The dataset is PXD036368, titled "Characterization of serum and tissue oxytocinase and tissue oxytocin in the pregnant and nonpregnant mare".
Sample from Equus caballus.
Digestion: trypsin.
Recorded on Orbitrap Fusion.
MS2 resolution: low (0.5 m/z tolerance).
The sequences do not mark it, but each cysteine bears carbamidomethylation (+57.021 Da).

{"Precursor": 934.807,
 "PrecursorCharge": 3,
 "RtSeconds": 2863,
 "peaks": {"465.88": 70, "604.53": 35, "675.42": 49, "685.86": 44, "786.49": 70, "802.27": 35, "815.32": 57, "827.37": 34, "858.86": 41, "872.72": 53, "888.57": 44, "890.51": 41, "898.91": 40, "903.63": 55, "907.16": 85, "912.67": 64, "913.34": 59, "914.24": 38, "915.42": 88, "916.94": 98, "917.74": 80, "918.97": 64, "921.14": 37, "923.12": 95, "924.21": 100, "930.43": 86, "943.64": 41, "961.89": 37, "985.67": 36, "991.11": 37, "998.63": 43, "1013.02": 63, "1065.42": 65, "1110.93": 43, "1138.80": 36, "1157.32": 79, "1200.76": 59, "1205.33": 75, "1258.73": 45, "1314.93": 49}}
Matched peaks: 604.53: y5; 675.42: y6; 685.86: b13^2; 786.49: b15^2; 802.27: y16^2; 858.86: y17^2; 872.72: b17^2; 930.43: y9; 985.67: b19^2; 1110.93: y21^2; 1157.32: b23^2; 1200.76: b24^2; 1314.93: b26^2
Possible identities:
1. GTRPGIPFLFLVASDGDEPGTANSDLR [almost certain, 99%]
Modifications: none
Chemical formula: C123H192N34O41
Cleavages seen: 13 of 26
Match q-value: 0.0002
Protein's organism: Equus caballus
Residues the ladder does not order: G1-I6, P7-F10, V12-A13, S14-D15, G16-D17, G20-T21, D25-L26